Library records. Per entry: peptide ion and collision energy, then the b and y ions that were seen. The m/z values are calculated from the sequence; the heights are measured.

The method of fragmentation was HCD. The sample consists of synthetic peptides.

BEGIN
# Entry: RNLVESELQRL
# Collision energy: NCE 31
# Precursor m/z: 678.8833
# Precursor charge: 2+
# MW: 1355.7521
132.102 -> 14 (y1)
288.203 -> 7 (y2)
416.262 -> 14 (y3)
483.304 -> 14 (b4)
529.346 -> 50 (y4)
612.346 -> 50 (b5)
613.336 -> 93 (b10++)
658.388 -> 14 (y5)
699.378 -> 14 (b6)
745.420 -> 43 (y6)
828.421 -> 100 (b7)
874.463 -> 29 (y7)
941.505 -> 50 (b8)
973.531 -> 29 (y8)
1069.564 -> 36 (b9)
1086.615 -> 21 (y9)
1200.658 -> 36 (y10)
END

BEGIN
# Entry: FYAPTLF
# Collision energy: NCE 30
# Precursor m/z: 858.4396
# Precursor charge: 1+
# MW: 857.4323
166.086 -> 6 (y1)
279.170 -> 49 (y2)
311.139 -> 41 (b2)
380.218 -> 8 (y3)
382.176 -> 20 (b3)
477.271 -> 100 (y4)
548.308 -> 21 (y5)
580.277 -> 4 (b5)
693.361 -> 3 (b6)
END

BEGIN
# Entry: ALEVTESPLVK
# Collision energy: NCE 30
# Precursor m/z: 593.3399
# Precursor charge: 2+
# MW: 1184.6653
147.113 -> 10 (y1)
185.128 -> 78 (b2)
246.181 -> 5 (y2)
314.171 -> 53 (b3)
387.224 -> 10 (y7++)
413.239 -> 5 (b4)
436.758 -> 1 (y8++)
456.318 -> 25 (y4)
514.287 -> 2 (b5)
543.350 -> 31 (y5)
672.393 -> 28 (y6)
773.440 -> 100 (y7)
872.509 -> 65 (y8)
1001.551 -> 59 (y9)
END

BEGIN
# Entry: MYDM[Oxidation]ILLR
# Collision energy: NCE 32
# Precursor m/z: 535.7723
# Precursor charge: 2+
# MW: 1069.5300
175.119 -> 25 (y1)
288.203 -> 20 (y2)
295.111 -> 15 (b2)
331.207 -> 2 (y5++)
388.720 -> 2 (y6++)
401.287 -> 31 (y3)
410.138 -> 15 (b3)
470.252 -> 12 (y7++)
514.371 -> 25 (y4)
557.173 -> 7 (b4)
661.407 -> 28 (y5)
670.258 -> 2 (b5)
776.433 -> 100 (y6)
939.497 -> 46 (y7)
END

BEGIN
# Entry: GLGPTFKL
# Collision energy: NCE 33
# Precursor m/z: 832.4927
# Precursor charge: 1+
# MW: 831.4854
171.113 -> 18 (b2)
228.134 -> 33 (b3)
260.197 -> 82 (y2)
325.187 -> 8 (b4)
407.265 -> 52 (y3)
426.235 -> 24 (b5)
508.313 -> 7 (y4)
573.303 -> 39 (b6)
605.366 -> 65 (y5)
662.387 -> 100 (y6)
701.398 -> 16 (b7)
775.471 -> 10 (y7)
END

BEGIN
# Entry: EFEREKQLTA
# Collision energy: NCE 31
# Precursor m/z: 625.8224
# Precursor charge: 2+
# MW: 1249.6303
191.103 -> 92 (y2)
277.118 -> 25 (b2)
304.187 -> 20 (y3)
474.233 -> 70 (b7++)
530.775 -> 84 (b8++)
562.262 -> 20 (b4)
581.299 -> 58 (b9++)
819.400 -> 100 (b6)
947.458 -> 97 (b7)
1060.542 -> 53 (b8)
END

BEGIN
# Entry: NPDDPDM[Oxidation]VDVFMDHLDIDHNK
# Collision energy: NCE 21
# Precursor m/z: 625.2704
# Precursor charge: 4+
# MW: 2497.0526
212.103 -> 2 (b2)
261.156 -> 1 (y2)
313.666 -> 1 (y5++)
398.215 -> 3 (y3)
442.157 -> 9 (b4)
462.215 -> 3 (y11+++)
495.238 -> 6 (y12+++)
496.251 -> 3 (y8++)
513.242 -> 2 (y4)
533.580 -> 5 (y13+++)
553.765 -> 4 (y9++)
566.603 -> 8 (y14+++)
615.615 -> 8 (y15+++)
619.285 -> 19 (y10++)
626.326 -> 2 (y5)
654.237 -> 20 (b6)
686.308 -> 7 (y17+++)
692.819 -> 78 (y11++)
724.651 -> 2 (y18+++)
741.353 -> 2 (y6)
742.354 -> 47 (y12++)
762.993 -> 1 (y19+++)
795.344 -> 1 (y20+++)
799.867 -> 100 (y13++)
801.272 -> 43 (b7)
849.401 -> 30 (y14++)
854.437 -> 1 (y7)
900.340 -> 5 (b8)
922.919 -> 2 (y15++)
1015.367 -> 13 (b9)
1114.436 -> 3 (b10)
END

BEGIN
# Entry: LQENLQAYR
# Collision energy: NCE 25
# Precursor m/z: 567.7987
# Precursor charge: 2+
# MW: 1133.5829
175.119 -> 6 (y1)
242.150 -> 42 (b2)
338.182 -> 8 (y2)
371.193 -> 7 (b3)
409.219 -> 16 (y3)
485.235 -> 4 (b4)
511.257 -> 13 (y8++)
537.278 -> 23 (y4)
598.320 -> 4 (b5)
650.362 -> 10 (y5)
726.378 -> 1 (b6)
764.405 -> 25 (y6)
893.448 -> 100 (y7)
1021.506 -> 5 (y8)
END

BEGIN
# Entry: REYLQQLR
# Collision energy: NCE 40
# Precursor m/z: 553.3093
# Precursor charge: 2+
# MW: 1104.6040
175.119 -> 100 (y1)
286.151 -> 8 (b2)
288.203 -> 8 (y2)
345.682 -> 4 (b5++)
416.262 -> 5 (y3)
449.214 -> 12 (b3)
544.320 -> 9 (y4)
562.298 -> 23 (b4)
657.404 -> 7 (y5)
690.357 -> 17 (b5)
818.416 -> 9 (b6)
820.468 -> 14 (y6)
931.500 -> 5 (b7)
END

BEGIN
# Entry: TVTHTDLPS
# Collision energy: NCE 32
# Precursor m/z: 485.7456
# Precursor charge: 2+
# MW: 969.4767
201.123 -> 7 (b2)
203.103 -> 100 (y2)
328.156 -> 3 (b6++)
439.230 -> 11 (b4)
540.278 -> 12 (b5)
655.305 -> 61 (b6)
669.320 -> 2 (y6)
768.389 -> 27 (b7)
770.368 -> 2 (y7)
END